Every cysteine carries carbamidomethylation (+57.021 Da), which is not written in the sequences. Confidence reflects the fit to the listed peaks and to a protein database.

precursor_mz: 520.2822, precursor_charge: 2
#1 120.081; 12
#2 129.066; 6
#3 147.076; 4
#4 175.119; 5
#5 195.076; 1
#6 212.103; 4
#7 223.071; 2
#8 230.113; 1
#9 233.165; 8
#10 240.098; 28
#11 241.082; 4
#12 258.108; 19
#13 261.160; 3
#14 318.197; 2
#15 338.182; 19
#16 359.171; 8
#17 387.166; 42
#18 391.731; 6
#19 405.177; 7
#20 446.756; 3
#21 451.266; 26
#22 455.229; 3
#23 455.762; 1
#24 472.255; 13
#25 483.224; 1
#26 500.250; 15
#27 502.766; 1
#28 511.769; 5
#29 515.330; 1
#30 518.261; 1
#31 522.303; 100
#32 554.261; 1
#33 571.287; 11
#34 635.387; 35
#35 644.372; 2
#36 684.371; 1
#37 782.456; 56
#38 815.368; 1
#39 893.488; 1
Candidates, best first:
- EQFIALYR: 99%
Modified residues: none
Theoretical neutral mass: 1038.5498 Da
Intensity explained: 89%
Cleavages seen: 7 of 7
Residues whose order the peaks leave open: none
What each peak is:
* 120.081 = imm. F
* 175.119 = y1
* 230.113 = a2
* 233.165 = internal-FI-CO
* 240.098 = b2-H2O
* 241.082 = b2-NH3
* 258.108 = b2
* 261.160 = internal-FI
* 318.197 = y5(2+)
* 338.182 = y2
* 387.166 = b3-H2O
* 391.731 = y6(2+)
* 405.177 = b3
* 451.266 = y3
* 455.762 = y7(2+)
* 500.250 = b4-H2O
* 511.769 = prec-NH3(2+)
* 518.261 = b4
* 522.303 = y4
* 571.287 = b5-H2O
* 635.387 = y5
* 684.371 = b6-H2O
* 782.456 = y6
* 893.488 = y7-NH3

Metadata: Sample conditions: run type: standard. Fragmentation method: HCD. The sample consists of synthetic peptides.